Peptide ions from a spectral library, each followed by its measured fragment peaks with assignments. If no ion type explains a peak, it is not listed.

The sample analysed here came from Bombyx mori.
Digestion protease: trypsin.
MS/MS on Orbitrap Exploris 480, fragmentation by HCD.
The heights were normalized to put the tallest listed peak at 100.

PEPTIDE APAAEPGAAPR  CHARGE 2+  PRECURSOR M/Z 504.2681
112.087: 5 <immonium R-NH3>
141.102: 38 <a2>
158.093: 10 <y1-NH3>
169.097: 46 <b2>
175.119: 35 <y1>
240.134: 37 <b3>
255.145: 6 <y2-NH3>
272.172: 6 <y2>
283.176: 6 <a4>
284.663: 7 <y6^2>
311.172: 11 <b4>
369.177: 14 <int PAAE>
440.210: 9 <b5>
468.748: 10 <y10^2>
471.269: 5 <y5>
568.327: 100 <y6>
697.365: 16 <y7>
768.405: 28 <y8>
839.437: 35 <y9>
Certainty: high, 99%

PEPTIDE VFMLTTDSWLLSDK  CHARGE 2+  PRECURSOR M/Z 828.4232
159.091: 12 <immonium W>
197.129: 3 <int LT-H2O>
199.181: 6 <int LL-CO>
201.124: 5 <int LS>
215.139: 5 <int LT>
217.137: 22 <int ML-CO>
219.149: 73 <a2>
227.176: 3 <int LL>
245.132: 7 <int ML>
247.144: 100 <b2>
251.122: 10 <int FM-CO>
262.140: 9 <y2>
279.117: 10 <int FM>
300.171: 4 <int WL>
328.170: 4 <int MLT-H2O>
346.179: 3 <int MLT>
349.172: 24 <y3>
378.185: 24 <b3>
387.202: 4 <int SWL>
389.146: 3 <int DSW>
392.202: 3 <int FML>
462.258: 19 <y4>
502.231: 4 <int DSWL>
575.345: 16 <y5>
761.419: 6 <y6>
848.451: 15 <y7>
963.473: 12 <y8>
1046.523: 3 <y9-H2O>
1064.532: 25 <y9>
1147.566: 4 <y10-H2O>
1165.576: 44 <y10>
1260.649: 3 <y11-H2O>
1278.661: 24 <y11>
1409.696: 15 <y12>
Certainty: high, 99%

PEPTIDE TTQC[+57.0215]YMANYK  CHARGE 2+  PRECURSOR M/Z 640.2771
136.076: 83 <immonium Y>
147.113: 100 <y1>
175.108: 33 <a2>
185.092: 30 <b2-H2O>
203.103: 26 <b2>
310.176: 32 <y2>
313.151: 12 <b3-H2O>
424.221: 22 <y3>
455.141: 11 <int C[+57.0215]YM>
495.258: 67 <y4>
530.724: 15 <y8-NH3^2>
626.300: 35 <y5>
789.359: 45 <y6>
949.400: 41 <y7>
1060.436: 27 <y8-NH3>
1077.442: 18 <y8>
Certainty: high, 99%

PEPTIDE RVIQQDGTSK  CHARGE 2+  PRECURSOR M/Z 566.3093
129.102: 63 <y1-H2O>
130.086: 38 <y1-NH3>
147.113: 61 <y1>
216.134: 29 <y2-H2O>
228.182: 6 <a2>
234.145: 82 <y2>
256.177: 10 <b2>
335.194: 15 <y3>
341.268: 9 <a3>
369.261: 30 <b3>
370.709: 4 <b6^2>
374.203: 17 <y4-H2O>
392.215: 57 <y4>
484.258: 4 <b9-H2O^2>
497.318: 28 <b4>
507.243: 12 <y5>
557.307: 43 <precursor-H2O^2>
557.802: 58 <precursor-NH3^2>
597.387: 9 <a5>
625.378: 21 <b5>
635.304: 8 <y6>
723.382: 19 <b6-NH3>
740.405: 100 <b6>
746.338: 5 <y7-NH3>
763.363: 4 <y7>
780.406: 6 <b7-NH3>
797.430: 38 <b7>
870.483: 31 <a8>
876.448: 7 <y8>
880.463: 15 <b8-H2O>
898.475: 48 <b8>
957.512: 24 <y9-H2O>
967.503: 9 <b9-H2O>
985.503: 30 <b9>
Certainty: high, 99%

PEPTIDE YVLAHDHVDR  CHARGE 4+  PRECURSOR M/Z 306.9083
136.076: 100 <immonium Y>
157.134: 8 <int LA-CO>
158.093: 2 <y1-NH3>
175.119: 26 <y1>
181.109: 8 <int AH-CO>
185.131: 2 <int LA>
185.165: 12 <int VL-CO>
209.104: 15 <int AH>
213.160: 2 <int VL>
225.098: 2 <int HD-CO>
235.145: 7 <a2>
237.135: 1 <int HV>
253.094: 13 <int HD>
260.125: 2 <y6^3>
263.139: 2 <b2>
263.641: 2 <y4^2>
283.803: 3 <y7^3>
290.147: 8 <y2>
321.155: 4 <y5^2>
324.130: 4 <int AHD>
352.163: 1 <int DHV>
380.678: 3 <y6-H2O^2>
389.215: 8 <y3>
389.684: 29 <y6^2>
416.199: 2 <y7-H2O^2>
425.202: 21 <y7^2>
437.217: 2 <int LAHD>
461.193: 1 <int AHDH>
481.745: 7 <y8^2>
509.252: 1 <y4-NH3>
526.274: 21 <y4>
623.295: 1 <y5-H2O>
624.281: 2 <y5-NH3>
641.302: 27 <y5>
778.363: 3 <y6>
849.400: 1 <y7>
Certainty: high, 99%

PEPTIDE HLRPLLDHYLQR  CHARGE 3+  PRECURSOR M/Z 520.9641
175.119: 69 <y1>
223.156: 22 <a2>
251.150: 18 <b2>
286.151: 12 <y2-NH3>
303.177: 14 <y2>
309.198: 17 <b5^2>
358.696: 33 <y5^2>
416.264: 57 <y3>
423.254: 49 <b7^2>
491.784: 27 <b8^2>
514.960: 13 <precursor-H2O^3>
515.293: 18 <precursor-NH3^3>
579.326: 100 <y4>
617.392: 14 <b5>
655.870: 12 <y10^2>
712.416: 33 <y11^2>
716.384: 59 <y5>
831.411: 30 <y6>
845.500: 89 <b7>
Certainty: high, 99%